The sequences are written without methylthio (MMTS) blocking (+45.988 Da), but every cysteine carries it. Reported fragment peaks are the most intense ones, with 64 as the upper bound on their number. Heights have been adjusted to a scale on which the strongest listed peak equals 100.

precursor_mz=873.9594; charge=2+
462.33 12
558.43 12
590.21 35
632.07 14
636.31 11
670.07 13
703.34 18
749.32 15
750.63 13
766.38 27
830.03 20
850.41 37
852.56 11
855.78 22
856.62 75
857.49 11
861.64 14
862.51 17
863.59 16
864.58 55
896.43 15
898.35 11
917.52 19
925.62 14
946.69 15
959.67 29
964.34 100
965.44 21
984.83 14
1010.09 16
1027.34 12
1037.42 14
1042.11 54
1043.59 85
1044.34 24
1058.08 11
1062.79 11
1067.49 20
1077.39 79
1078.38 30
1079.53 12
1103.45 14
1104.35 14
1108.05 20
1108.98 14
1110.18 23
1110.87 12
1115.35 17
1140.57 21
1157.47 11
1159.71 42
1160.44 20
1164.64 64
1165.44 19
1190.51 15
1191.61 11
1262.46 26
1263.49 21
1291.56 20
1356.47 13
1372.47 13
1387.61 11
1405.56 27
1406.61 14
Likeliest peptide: NNLNTLLNFIQEADK
Match confidence: fairly high, 90%
Alternatives: none in contention
Modified residues: none; Calculated monoisotopic mass: 1745.8948 Da; Mass error: +5.4 ppm; Bond coverage: 8 of 14; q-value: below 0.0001; Protein: J domain-containing protein (BEMITA_LOCUS7225, A0A9P0CEB9); Taxon: Bemisia tabaci; Measured neutral mass: 1745.904 Da
Marked peaks:
| m/z | ion |
|---|---|
| 590.21 | y5 |
| 703.34 | y6 or y12(2+) |
| 850.41 | y7 |
| 864.58 | precursor-H2O(2+) |
| 964.34 | y8 |
| 965.44 | y8 isotope |
| 1027.34 | b9-NH3 |
| 1044.34 | b9 |
| 1077.39 | y9 |
| 1078.38 | y9 isotope |
| 1140.57 | b10-NH3 |
| 1157.47 | b10 |
| 1190.51 | y10 |
| 1191.61 | y10 isotope |
| 1291.56 | y11 |
| 1387.61 | y12-H2O |
| 1405.56 | y12 |
| 1406.61 | y12 isotope |

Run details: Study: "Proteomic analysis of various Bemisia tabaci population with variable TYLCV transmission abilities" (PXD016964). Taxonomy: Bemisia tabaci. Experimental condition: material: whole adult insects; medium: cotton seedlings. Proteolysis: trypsin. Data acquired on LTQ Orbitrap Velos. Fragment masses are of low resolution, good to about 0.5 m/z.